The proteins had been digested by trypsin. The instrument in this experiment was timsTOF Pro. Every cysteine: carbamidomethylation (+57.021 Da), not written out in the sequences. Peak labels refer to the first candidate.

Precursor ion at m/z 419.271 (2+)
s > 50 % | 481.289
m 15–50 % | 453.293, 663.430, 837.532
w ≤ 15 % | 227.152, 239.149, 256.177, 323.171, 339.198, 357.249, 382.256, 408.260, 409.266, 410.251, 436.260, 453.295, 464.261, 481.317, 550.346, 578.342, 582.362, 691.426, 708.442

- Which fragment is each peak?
  357.249: y3, 582.362: y6, 256.177: b2, 410.251: b4, 481.289: b5, 578.342: b6, 691.426: b7, 239.149: b2-NH3, 464.261: b5-NH3, 382.256: a4, 453.293: a5, 550.346: a6, 663.430: a7, 837.532: parent, 323.171: int PGAP

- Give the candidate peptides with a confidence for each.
  VRPGAPIK
Reliability: firm
Lower-ranked matches: nothing close